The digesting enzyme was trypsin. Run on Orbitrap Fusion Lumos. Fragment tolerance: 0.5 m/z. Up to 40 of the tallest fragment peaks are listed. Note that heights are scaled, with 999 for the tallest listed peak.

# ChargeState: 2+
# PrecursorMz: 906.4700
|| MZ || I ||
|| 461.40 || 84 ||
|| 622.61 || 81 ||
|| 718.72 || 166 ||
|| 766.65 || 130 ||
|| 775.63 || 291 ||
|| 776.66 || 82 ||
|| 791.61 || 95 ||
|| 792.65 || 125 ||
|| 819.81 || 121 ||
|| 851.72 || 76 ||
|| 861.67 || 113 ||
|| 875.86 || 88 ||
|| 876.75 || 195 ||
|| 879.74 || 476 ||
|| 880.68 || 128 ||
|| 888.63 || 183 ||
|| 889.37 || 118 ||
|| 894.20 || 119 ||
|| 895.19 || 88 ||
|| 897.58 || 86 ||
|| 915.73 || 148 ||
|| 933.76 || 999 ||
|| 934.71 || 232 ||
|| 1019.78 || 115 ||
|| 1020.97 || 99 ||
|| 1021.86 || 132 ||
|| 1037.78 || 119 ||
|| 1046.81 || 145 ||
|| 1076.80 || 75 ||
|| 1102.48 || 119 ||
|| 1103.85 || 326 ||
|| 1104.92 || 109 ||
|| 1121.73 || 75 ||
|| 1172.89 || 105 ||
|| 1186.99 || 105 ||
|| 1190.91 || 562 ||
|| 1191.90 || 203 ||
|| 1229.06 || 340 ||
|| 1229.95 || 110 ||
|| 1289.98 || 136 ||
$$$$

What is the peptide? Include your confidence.
IDFFVSGIGTGGTVTGAGR, 0.99

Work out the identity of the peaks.
461.40 y5 | 718.72 y8 | 775.63 y9 | 876.75 y10 | 933.76 y11 | 1046.81 y12 | 1103.85 y13 | 1190.91 y14 | 1289.98 y15 | 792.65 y17²⁺ | 622.61 b5 | 766.65 b7 | 879.74 b8 | 1037.78 b10 | 915.73 y11-H2O | 1172.89 y14-H2O | 861.67 b8-H2O | 1019.78 b10-H2O | 1076.80 b11-H2O | 851.72 a8 | 897.58 prec-H2O²⁺ | 776.66 y9 13C | 880.68 b8 13C | 934.71 y11 13C | 1104.92 y13 13C | 1191.90 y14 13C

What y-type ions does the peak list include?
y5, y8, y9, y10, y11, y12, y13, y14, y15 and y17.